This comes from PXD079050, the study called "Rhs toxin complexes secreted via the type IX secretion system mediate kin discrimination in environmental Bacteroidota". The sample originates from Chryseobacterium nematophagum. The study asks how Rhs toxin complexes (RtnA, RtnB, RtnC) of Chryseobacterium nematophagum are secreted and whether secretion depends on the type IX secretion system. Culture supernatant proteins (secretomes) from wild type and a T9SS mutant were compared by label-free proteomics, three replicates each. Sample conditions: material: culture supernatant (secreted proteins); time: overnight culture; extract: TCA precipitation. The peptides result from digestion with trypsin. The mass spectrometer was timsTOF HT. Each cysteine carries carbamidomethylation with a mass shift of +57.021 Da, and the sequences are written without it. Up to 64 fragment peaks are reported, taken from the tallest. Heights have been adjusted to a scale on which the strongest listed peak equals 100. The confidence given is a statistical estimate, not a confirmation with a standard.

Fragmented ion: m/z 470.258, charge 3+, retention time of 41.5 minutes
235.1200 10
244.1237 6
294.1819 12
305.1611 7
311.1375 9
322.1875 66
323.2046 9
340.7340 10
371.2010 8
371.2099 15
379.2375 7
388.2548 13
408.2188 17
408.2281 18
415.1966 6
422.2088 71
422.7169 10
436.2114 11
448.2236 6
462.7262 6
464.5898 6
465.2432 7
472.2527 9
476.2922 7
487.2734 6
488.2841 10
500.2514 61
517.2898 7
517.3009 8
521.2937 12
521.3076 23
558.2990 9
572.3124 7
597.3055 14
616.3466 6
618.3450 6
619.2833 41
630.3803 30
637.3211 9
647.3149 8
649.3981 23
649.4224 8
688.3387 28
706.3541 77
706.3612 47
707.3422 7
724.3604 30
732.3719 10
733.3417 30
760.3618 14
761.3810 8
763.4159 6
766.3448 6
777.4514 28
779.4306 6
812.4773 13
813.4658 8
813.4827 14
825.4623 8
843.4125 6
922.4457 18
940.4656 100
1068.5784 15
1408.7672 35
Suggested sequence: QIFE(-h2o)PYKINFK (85%); alternatively something else (15%)
Bonds covered: 6 of 10; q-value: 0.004; Neutral mass: 1407.752 Da; Order not fixed by the main ion series: Q1-E4, F10-K11
Assigned peaks:
  294.1819 y2
  371.2099 b3-H2O
  408.2281 y3
  464.5898 precursor-NH3^3
  472.2527 a4
  500.2514 b4
  521.3076 y4
  558.2990 b9^2
  597.3055 b5
  649.3981 y5
  732.3719 a6
  760.3618 b6
  812.4773 y6
  1408.7672 precursor